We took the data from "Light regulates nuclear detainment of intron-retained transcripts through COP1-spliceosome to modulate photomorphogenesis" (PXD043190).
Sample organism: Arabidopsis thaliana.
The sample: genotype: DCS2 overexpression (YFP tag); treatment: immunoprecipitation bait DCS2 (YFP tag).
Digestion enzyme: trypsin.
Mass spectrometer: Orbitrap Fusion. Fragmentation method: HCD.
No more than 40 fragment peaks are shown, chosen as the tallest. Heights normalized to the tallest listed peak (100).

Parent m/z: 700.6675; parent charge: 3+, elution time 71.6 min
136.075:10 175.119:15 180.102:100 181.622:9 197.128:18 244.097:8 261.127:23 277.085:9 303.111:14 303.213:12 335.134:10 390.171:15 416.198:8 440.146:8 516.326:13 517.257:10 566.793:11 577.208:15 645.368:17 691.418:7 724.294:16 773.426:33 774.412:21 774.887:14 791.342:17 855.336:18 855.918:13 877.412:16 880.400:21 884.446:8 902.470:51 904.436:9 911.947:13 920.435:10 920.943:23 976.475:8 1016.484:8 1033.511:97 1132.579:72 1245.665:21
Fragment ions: 175.119 [y1], 303.213 [y2], 516.326 [y4], 645.368 [y5], 773.426 [y6], 902.470 [y7], 1033.511 [y8], 517.257 [y8++], 1132.579 [y9], 566.793 [y9++], 1245.665 [y10], 855.918 [y14++], 920.435 [y15++], 261.127 [b2], 390.171 [b3], 724.294 [b6], 855.336 [b7], 1016.484 [y8-NH3], 197.128 [b2-CH4SO], 791.342 [b7-CH4SO], 277.085 [internal M[Oxidation]E], 303.111 [internal GNM], 335.134 [internal YGN], 416.198 [internal GNML], 440.146 [internal M[Oxidation]EY], 136.075 [immonium Y]
Proposed sequence: LM[Oxidation]EYGNMLVMEQENVKR
Posterior probability: 99%
Elemental formula: C88H146N24O29S3; Precursor error: -2.0 ppm; Intensity explained: 67%; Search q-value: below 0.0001